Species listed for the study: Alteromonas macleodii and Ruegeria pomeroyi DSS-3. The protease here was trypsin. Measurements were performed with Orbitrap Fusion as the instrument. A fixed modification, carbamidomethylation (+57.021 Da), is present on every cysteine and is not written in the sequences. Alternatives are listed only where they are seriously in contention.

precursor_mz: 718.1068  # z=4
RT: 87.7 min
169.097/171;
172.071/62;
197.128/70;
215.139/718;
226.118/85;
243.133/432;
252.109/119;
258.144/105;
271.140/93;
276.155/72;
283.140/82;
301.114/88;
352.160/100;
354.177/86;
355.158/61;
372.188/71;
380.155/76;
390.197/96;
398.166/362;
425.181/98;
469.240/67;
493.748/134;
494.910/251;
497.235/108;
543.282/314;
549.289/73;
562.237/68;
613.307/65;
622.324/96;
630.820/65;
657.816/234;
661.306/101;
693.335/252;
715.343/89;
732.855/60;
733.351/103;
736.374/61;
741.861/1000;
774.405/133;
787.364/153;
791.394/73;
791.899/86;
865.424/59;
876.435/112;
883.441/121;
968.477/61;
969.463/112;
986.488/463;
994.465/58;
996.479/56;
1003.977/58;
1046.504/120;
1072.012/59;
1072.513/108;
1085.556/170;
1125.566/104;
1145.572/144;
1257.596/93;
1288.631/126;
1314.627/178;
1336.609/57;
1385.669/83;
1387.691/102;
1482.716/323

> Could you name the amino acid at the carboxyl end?
Lysine, written K.

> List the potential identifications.
LENGVTIHNFYVPAGGDVPDREVNEK
ID confidence: high

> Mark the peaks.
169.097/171 [PA internal];
172.071/62 [NG internal];
197.128/70 [VP internal];
215.139/718 [a2];
226.118/85 [PAG internal];
243.133/432 [b2];
252.109/119 [HN internal];
258.144/105 [y2-H2O];
271.140/93 [NGV internal];
276.155/72 [y2];
283.140/82 [PAGG internal];
301.114/88 [ENG internal];
352.160/100 [?];
354.177/86 [?];
355.158/61 [?];
372.188/71 [y3-H2O];
380.155/76 [?];
390.197/96 [y3];
398.166/362 [PAGGD internal];
425.181/98 [NFY internal];
469.240/67 [?];
493.748/134 [y8++];
494.910/251 [y14+++];
497.235/108 [PAGGDV internal];
543.282/314 [y9++];
549.289/73 [?];
562.237/68 [HNFY internal];
613.307/65 [?];
622.324/96 [?];
630.820/65 [?];
657.816/234 [y12++];
661.306/101 [?];
693.335/252 [y13++];
715.343/89 [?];
732.855/60 [y14-H2O++];
733.351/103 [y14-NH3++];
736.374/61 [?];
741.861/1000 [y14++];
774.405/133 [y6];
787.364/153 [?];
791.394/73 [y15++];
791.899/86 [y15++ isotope];
865.424/59 [b24+++];
876.435/112 [y24+++];
883.441/121 [?];
968.477/61 [y8-H2O];
969.463/112 [y8-NH3];
986.488/463 [y8];
994.465/58 [?];
996.479/56 [?];
1003.977/58 [?];
1046.504/120 [?];
1072.012/59 [y19++];
1072.513/108 [y19++ isotope];
1085.556/170 [y9];
1125.566/104 [b10];
1145.572/144 [?];
1257.596/93 [y11];
1288.631/126 [b11];
1314.627/178 [y12];
1336.609/57 [?];
1385.669/83 [y13];
1387.691/102 [b12];
1482.716/323 [y14]